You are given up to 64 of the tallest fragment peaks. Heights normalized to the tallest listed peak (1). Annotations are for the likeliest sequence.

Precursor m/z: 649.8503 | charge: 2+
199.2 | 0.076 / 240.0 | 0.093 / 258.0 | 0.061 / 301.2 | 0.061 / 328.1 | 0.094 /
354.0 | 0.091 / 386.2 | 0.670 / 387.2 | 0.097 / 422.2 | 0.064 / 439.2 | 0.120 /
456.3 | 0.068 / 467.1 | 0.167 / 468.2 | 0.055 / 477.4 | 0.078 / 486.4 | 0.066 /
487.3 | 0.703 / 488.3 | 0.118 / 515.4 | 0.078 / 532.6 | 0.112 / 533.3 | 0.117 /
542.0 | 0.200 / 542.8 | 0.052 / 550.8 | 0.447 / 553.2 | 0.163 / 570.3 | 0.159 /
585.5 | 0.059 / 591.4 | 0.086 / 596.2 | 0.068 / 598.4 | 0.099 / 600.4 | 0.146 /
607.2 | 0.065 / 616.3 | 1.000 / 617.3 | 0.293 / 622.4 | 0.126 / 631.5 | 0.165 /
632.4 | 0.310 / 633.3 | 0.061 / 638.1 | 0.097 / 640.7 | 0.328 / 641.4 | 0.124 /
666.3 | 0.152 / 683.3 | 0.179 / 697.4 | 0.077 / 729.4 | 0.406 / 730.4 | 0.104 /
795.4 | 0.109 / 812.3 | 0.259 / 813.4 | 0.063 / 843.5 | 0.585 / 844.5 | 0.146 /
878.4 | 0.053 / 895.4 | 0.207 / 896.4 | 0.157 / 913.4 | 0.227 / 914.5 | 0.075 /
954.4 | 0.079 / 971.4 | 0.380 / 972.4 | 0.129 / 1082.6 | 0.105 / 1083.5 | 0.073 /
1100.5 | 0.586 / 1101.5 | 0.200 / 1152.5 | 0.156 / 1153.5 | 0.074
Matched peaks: b2 (199.2) | b3 (328.1) | y4 (386.2) | y4+i (387.2) | y8(2+) (422.2) | b4-NH3 (439.2) | b4 (456.3) | y9-H2O(2+) (477.4) | y9(2+) (486.4) | y5 (487.3) | y5+i (488.3) | y10(2+) (550.8) | b5-NH3 (553.2) | b5 (570.3) | y11-H2O(2+) (591.4) | y11(2+) (600.4) | y6 (616.3) | y6+i (617.3) | precursor-H2O(2+) (640.7) | b6-NH3 (666.3) | b6 (683.3) | y7 (729.4) | y7+i (730.4) | b7-NH3 (795.4) | b7 (812.3) | b7+i (813.4) | y8 (843.5) | y8+i (844.5) | b8-H2O (895.4) | b8 (913.4) | b8+i (914.5) | y9-NH3 (954.4) | y9 (971.4) | y9+i (972.4) | y10-H2O (1082.6) | y10 (1100.5) | y10+i (1101.5) | b11 (1152.5) | b11+i (1153.5)
Call: VVEQNLETPAAK - very strong, 99%
PTMs: none
Theoretical neutral mass: 1297.6878 Da
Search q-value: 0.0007

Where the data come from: Protease for the digest: trypsin. Measured on LTQ Orbitrap Velos (CID). Expect fragment mass errors of up to 0.5 m/z.